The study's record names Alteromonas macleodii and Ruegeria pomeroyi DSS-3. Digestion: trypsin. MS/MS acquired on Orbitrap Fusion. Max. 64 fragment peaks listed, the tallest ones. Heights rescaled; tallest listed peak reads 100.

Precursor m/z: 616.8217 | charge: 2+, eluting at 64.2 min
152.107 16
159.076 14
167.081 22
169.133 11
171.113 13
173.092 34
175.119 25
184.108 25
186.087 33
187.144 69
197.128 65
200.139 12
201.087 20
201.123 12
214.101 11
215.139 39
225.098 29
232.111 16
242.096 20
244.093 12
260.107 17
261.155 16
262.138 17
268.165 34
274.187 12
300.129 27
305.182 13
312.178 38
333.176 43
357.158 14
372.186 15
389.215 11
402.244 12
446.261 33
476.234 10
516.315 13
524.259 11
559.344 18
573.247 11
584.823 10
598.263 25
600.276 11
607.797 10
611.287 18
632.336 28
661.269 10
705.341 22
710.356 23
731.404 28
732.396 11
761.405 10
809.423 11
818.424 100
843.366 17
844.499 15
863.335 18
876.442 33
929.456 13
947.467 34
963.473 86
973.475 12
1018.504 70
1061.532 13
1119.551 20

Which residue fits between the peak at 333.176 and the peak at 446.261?
The interval measures 113.085 and matches leucine or isoleucine (L/I), residue mass 113.084.

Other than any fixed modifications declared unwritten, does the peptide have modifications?
No, none.

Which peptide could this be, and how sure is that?
1) LTAEGSDIIADK - 99%

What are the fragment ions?
* 262.138 = y2
* 333.176 = y3
* 446.261 = y4
* 559.344 = y5
* 761.405 = y7
* 818.424 = y8
* 947.467 = y9
* 1018.504 = y10
* 1119.551 = y11
* 215.139 = b2
* 929.456 = y9-H2O
* 197.128 = b2-H2O
* 268.165 = b3-H2O
* 187.144 = a2

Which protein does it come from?
Acetolactate synthase, catabolic, putative (SPO2885, Q5LPG3, Ruegeria pomeroyi), residues 133 to 144.